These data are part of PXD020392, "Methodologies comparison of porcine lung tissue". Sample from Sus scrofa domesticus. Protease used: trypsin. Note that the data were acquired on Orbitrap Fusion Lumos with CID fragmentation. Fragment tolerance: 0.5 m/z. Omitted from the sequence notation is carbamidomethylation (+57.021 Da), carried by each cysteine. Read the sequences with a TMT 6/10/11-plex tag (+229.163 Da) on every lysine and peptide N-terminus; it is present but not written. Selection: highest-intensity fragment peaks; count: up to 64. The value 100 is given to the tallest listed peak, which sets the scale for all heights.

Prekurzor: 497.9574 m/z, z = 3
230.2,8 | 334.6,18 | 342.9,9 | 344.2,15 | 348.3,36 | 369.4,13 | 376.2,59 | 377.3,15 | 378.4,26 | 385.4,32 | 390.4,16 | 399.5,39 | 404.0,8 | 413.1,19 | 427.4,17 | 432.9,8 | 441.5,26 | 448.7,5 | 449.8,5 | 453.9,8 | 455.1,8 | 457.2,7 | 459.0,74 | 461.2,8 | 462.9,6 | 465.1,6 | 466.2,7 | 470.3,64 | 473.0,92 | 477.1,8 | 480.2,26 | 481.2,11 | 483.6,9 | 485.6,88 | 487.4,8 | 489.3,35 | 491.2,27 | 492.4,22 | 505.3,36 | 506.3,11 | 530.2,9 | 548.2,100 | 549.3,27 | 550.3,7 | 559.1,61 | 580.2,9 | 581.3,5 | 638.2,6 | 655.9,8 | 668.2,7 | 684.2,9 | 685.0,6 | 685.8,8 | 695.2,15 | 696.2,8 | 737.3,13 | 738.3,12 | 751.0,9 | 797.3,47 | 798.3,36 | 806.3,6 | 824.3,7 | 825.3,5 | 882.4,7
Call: IHIGSSYEK - 98%
Modified residues: only the fixed ones
Precursor error: +0.3 ppm
Share of listed intensity explained: 21%
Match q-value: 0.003
Order taken from the database: I1-H2, I3-S5
Explained peaks: b5^2 or y4-H2O^2 369.4, y1 376.2, y1 iso1 377.3, y4^2 378.4, b2 480.2, b2 iso1 481.2, y2 505.3, y2 iso1 506.3, b8^2 559.1, y3 668.2, b5 737.3, y6-NH3 882.4